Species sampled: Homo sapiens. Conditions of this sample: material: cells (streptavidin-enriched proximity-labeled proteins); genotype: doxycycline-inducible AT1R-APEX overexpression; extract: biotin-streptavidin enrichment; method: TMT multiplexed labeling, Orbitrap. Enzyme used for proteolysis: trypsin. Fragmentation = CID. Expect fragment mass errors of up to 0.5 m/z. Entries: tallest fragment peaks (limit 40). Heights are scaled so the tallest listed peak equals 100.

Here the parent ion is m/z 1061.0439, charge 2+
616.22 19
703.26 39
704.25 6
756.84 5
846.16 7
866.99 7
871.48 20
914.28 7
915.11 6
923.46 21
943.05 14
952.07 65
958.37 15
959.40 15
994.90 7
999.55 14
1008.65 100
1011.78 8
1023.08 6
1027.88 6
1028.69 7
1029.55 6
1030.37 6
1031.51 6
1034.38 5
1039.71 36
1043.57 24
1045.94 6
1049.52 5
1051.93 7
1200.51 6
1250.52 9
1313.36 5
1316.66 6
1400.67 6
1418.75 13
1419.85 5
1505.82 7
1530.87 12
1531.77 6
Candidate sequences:
1. [+229.1629]-EGSLSPASVGSDTLSDLGIS [fairly high]
Precursor mass error: +2.1 ppm; Backbone bonds with an ion: 6 of 19; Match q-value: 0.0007; Protein match: Acetyl-CoA carboxylase 1 (ACACA, Q13085); Residues: 46-65; Species: Homo sapiens; Observed mass: 2120.073 Da; Specificity: one end was not made by the enzyme
Matched peaks:
ion	m/z
b4	616.22
b5	703.26
b7	871.48
b8	958.37
b9-H2O	1039.71
p-H2O++	1051.93
y13	1250.52
b12	1316.66
y15	1418.75
y15 M+1	1419.85
y16	1505.82
b14	1530.87
b14 M+1	1531.77